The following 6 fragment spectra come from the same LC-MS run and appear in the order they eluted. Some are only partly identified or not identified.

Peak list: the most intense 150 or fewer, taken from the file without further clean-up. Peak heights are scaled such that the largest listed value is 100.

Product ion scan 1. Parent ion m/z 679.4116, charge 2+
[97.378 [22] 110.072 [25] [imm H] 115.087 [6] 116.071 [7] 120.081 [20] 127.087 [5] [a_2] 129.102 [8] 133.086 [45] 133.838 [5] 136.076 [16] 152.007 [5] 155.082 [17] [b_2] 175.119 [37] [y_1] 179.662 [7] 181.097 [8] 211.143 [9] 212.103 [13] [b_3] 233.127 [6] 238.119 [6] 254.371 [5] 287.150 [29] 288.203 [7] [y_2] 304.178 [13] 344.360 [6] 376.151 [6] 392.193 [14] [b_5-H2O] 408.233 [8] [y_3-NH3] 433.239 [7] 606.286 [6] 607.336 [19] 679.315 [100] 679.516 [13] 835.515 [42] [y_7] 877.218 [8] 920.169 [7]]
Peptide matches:
  PGGPTLPLTVHLR - favoured

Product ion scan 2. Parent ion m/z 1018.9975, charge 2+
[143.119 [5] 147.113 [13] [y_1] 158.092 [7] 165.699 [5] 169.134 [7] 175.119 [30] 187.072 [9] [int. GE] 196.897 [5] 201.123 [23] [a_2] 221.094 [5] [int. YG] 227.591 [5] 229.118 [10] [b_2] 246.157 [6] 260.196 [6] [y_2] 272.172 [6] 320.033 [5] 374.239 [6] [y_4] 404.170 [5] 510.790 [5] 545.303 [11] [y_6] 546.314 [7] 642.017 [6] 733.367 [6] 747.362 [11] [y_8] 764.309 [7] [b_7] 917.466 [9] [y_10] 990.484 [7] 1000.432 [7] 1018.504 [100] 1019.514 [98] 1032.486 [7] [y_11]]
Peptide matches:
  DLYGEDALKDGISDGNGGLK - probable
PTMs: none

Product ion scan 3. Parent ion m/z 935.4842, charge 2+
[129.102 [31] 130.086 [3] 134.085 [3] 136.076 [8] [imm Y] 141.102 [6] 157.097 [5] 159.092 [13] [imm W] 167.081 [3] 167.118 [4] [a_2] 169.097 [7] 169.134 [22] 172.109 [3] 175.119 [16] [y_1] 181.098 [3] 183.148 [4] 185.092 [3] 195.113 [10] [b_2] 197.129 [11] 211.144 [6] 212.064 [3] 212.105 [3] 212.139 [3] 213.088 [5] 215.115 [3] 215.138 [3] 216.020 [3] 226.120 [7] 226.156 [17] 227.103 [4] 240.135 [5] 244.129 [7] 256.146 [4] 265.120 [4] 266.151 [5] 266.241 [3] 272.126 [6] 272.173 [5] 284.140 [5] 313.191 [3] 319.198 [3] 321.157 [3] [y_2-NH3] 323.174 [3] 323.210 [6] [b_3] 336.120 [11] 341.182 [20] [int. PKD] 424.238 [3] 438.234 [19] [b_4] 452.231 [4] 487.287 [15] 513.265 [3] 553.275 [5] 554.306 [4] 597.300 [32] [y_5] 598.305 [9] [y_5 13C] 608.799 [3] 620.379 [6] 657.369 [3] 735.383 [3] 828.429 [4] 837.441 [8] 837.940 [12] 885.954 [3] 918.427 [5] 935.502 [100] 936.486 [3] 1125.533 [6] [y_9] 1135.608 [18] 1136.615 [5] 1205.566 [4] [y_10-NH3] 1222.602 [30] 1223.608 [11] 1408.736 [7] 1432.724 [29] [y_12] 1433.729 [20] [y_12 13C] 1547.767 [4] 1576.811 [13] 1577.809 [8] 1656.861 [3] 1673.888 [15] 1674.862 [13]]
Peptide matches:
  PPKDPLPWLNDGTTYR - probable
PTMs: none
Source protein: Uncharacterized protein (CHLRE_12g545850v5, A8IY81)
Taxon: Chlamydomonas reinhardtii

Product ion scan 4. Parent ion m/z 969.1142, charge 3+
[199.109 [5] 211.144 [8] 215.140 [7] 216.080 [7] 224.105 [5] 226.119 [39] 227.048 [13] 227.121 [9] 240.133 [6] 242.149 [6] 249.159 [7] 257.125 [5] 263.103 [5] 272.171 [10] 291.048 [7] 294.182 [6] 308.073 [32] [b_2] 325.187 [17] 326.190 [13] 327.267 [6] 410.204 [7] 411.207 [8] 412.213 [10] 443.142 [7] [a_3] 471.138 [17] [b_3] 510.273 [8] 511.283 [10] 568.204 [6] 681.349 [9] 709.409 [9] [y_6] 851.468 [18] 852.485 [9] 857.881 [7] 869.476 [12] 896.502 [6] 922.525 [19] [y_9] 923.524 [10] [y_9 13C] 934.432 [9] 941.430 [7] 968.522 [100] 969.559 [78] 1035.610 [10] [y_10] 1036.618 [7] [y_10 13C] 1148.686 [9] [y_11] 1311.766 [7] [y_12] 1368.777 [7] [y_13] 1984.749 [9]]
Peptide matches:
  C[Carbamidomethyl]M[Oxidation]YIQSGDTSDFDGYLIAAAGHVIQR via the M+1 peak - favoured
  C[Carbamidomethyl]M[Oxidation]YIQ[Deamidated]SGDTSDFDGYLIAAAGHVIQR - outside chance
Source protein: Nuclear gene (Q39605)
Taxon: Chlamydomonas reinhardtii

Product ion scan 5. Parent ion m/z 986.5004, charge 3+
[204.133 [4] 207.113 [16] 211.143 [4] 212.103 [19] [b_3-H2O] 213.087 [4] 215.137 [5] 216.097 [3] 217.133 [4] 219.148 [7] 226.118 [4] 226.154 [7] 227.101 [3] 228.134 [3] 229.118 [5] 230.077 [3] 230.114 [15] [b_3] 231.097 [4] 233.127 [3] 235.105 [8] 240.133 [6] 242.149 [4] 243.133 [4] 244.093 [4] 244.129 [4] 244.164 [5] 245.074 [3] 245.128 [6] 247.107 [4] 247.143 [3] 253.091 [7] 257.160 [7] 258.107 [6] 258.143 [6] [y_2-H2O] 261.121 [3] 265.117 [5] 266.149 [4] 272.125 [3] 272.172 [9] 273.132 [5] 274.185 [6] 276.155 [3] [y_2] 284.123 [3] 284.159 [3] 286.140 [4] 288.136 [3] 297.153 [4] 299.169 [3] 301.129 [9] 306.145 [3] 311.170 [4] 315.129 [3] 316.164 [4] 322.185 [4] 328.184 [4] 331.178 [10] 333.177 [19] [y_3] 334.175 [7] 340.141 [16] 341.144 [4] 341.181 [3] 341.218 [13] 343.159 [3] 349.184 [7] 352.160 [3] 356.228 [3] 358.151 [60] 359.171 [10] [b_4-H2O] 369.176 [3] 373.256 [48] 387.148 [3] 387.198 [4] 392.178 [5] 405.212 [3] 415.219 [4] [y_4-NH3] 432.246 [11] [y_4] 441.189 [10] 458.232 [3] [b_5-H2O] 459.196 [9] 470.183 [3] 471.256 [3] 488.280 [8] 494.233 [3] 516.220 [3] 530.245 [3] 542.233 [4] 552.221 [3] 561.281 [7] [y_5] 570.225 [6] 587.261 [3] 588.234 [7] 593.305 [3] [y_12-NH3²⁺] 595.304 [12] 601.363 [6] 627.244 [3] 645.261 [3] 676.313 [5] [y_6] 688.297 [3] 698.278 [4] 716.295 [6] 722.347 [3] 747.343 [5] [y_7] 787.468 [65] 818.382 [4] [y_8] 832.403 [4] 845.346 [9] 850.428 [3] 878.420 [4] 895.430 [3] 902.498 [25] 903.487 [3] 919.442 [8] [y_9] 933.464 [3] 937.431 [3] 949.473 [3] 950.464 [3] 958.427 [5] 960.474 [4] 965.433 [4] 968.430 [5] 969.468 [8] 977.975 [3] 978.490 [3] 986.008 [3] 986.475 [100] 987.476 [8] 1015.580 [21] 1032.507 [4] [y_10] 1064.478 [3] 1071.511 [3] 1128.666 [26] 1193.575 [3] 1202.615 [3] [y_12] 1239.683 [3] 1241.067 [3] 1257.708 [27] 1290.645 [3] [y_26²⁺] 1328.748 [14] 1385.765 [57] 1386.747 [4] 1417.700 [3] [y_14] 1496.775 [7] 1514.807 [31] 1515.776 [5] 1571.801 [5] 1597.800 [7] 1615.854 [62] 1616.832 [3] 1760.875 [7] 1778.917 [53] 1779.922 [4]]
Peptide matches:
  AASFVADGVEGAIDHVQSGIITAADEVGEK via the M+1 peak - probable
PTMs: none
Source protein: Uncharacterized protein (CHLRE_14g632350v5, A0A2K3CYS9)
Taxon: Chlamydomonas reinhardtii

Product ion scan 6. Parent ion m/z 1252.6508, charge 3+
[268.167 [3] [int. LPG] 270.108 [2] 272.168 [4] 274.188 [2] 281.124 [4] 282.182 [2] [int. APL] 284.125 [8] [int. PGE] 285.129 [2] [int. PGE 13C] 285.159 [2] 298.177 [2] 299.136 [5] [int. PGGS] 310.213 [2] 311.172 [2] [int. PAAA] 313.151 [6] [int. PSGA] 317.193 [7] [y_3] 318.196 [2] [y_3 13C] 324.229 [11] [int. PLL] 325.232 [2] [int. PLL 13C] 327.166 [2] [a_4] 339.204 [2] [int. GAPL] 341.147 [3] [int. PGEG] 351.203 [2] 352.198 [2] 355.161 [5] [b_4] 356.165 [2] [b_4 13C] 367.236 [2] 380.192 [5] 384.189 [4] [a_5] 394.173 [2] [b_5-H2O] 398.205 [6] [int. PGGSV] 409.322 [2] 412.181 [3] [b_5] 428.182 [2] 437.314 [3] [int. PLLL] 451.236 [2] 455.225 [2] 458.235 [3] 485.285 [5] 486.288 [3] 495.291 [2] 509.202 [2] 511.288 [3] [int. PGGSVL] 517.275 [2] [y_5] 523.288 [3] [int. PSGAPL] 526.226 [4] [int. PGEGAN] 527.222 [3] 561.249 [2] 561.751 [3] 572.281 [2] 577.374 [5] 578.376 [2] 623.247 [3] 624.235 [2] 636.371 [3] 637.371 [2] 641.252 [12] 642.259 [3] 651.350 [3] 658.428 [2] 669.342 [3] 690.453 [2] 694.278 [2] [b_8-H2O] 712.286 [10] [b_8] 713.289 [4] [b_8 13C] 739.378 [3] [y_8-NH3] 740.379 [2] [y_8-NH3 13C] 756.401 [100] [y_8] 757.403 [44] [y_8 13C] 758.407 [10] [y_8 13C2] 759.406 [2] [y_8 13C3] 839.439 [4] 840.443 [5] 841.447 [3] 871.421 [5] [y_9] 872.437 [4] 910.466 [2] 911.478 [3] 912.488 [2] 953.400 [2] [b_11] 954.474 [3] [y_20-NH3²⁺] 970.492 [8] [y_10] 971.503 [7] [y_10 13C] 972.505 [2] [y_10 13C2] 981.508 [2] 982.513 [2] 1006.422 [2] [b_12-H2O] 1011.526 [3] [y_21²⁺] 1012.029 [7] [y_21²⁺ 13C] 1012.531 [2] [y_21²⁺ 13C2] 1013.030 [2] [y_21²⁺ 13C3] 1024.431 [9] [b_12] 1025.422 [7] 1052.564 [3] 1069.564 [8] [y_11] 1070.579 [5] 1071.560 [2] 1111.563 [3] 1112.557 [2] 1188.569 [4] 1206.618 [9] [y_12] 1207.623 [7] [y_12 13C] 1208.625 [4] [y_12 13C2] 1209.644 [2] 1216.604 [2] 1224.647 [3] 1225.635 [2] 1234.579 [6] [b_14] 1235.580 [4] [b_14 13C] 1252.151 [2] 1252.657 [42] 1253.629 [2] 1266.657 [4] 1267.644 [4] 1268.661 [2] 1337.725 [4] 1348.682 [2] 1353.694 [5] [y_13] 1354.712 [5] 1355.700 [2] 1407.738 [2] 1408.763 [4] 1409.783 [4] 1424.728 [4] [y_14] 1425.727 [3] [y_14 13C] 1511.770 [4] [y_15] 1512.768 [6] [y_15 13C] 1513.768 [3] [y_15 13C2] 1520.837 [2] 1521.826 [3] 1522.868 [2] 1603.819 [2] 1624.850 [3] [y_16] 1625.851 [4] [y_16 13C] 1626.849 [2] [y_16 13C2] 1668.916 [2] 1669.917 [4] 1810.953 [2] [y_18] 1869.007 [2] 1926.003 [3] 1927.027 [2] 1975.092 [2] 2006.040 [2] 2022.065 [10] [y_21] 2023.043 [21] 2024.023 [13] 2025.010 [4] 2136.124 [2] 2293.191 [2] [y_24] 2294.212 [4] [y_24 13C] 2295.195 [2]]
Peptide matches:
  APGEGANDPSGAPLLLGTLPGGSVLSAFHVVDPAAAEAAR via the M+3 peak - probable
PTMs: none
Source protein: PF6 protein (CHLRE_10g434400v5, Q9ATK5)
Taxon: Chlamydomonas reinhardtii

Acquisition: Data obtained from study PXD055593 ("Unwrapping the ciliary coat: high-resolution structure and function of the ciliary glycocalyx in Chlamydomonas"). Organism(s): Chlamydomonas reinhardtii. Sample conditions: strain: M32; genotype: wild type; material: isolated cilia. Digestion: trypsin. Acquisition: HCD on Q Exactive HF.